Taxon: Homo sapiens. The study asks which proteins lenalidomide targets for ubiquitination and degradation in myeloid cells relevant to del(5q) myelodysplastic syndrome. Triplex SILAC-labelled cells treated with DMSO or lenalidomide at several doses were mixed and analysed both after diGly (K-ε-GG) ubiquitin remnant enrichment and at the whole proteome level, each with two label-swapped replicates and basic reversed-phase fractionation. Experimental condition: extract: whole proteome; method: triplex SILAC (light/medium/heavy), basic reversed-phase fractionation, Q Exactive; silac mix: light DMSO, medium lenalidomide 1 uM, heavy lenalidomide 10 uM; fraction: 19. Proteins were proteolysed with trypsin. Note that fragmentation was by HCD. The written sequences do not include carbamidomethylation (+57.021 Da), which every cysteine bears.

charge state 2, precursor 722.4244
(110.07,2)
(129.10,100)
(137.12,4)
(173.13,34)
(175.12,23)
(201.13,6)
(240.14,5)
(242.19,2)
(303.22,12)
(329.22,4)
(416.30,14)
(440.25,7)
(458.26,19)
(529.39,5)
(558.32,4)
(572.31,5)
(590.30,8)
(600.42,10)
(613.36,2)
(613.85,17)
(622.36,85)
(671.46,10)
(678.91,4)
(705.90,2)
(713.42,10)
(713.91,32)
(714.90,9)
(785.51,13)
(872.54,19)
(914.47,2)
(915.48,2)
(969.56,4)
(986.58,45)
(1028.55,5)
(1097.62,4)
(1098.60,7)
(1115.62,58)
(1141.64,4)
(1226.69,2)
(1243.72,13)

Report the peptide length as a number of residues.
Length: 13 residues.

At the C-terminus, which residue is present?
R = arginine.

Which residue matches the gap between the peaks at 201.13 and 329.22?
They sit 128.09 apart, and that matches lysine (K) (residue mass 128.09).

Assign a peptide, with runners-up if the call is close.
SIKENSNAAIIKR
Confidence: 0.99

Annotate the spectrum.
173.13 a2 | 175.12 y1 | 201.13 b2 | 242.19 int(IK) | 303.22 y2 | 329.22 b3 | 416.30 y3 | 440.25 b4-H2O | 458.26 b4 | 529.39 y4 | 558.32 y10 2+ | 572.31 b5 | 600.42 y5 | 613.36 y11-H2O 2+ | 613.85 y11-NH3 2+ | 622.36 y11 2+ | 671.46 y6 | 678.91 y12 2+ | 713.42 prec-H2O 2+ | 713.91 prec-NH3 2+ | 785.51 y7 | 872.54 y8 | 969.56 y9-NH3 | 986.58 y9 | 1028.55 b10 | 1097.62 y10-H2O | 1098.60 y10-NH3 | 1115.62 y10 | 1141.64 b11 | 1226.69 y11-NH3 | 1243.72 y11

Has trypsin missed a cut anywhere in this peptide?
Missed sites: 2, after K3 and K12.

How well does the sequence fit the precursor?
That is an error of +9.5 ppm, since the calculated m/z is 722.4175.

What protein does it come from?
General transcription factor IIH subunit 1 (GTF2H1, P32780), residues 294 to 306.

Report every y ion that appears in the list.
y1, y2, y3, y4, y5, y6, y7, y8, y9, y10, y11 and y12.